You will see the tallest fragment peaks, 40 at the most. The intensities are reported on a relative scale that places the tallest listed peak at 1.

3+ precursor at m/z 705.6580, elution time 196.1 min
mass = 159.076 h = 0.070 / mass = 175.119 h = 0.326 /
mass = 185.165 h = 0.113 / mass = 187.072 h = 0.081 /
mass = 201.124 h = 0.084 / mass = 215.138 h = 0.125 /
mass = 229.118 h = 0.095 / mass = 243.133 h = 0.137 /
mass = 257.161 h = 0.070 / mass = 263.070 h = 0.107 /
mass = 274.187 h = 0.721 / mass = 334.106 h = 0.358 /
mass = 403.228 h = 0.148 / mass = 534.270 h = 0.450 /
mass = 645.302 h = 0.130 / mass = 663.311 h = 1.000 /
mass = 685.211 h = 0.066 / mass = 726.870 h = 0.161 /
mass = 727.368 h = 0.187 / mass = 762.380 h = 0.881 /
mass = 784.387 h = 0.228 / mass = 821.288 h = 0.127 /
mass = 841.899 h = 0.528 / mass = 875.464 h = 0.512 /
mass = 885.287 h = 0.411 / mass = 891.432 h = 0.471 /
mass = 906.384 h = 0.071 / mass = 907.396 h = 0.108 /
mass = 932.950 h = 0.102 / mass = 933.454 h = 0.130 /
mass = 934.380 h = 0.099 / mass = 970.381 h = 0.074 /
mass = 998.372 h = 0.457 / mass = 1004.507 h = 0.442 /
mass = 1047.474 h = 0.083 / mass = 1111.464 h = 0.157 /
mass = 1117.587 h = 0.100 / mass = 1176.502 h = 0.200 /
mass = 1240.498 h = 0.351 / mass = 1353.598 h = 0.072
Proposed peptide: ADM[Oxidation]VDDAELLELVEMEVR, carrying a sodium ion in place of a proton (+21.982 Da) at an undetermined site (probable)
Organism: Pseudomonas aeruginosa
Peak annotations:
y5 663.31
y6 762.38
y2 274.19
y14^2 841.90
y7 875.46
y15^2 891.43
b9 998.37
y4 534.27
y8 1004.51
b8 885.29
b3 334.11
b11 1240.50
y1 175.12
y13^2 784.39
b11-CH4SO 1176.50
b10 1111.46
y3 403.23
internal EL 243.13
y5-H2O 645.30
b8-CH4SO 821.29
internal EL-CO 215.14
internal DM[Oxidation] 263.07
y9 1117.59
b9-CH4SO 934.38
internal VE 229.12
internal VE-CO 201.12
b2 187.07
a9 970.38
a2 159.08
y2-NH3 257.16
b6 685.21

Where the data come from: The biological material was derived from Pseudomonas aeruginosa PAO1. Sample details: material: cells; medium: M9 minimal medium; time: 16 h (mid-log phase). Digestion was done with trypsin. Source instrument: Q Exactive.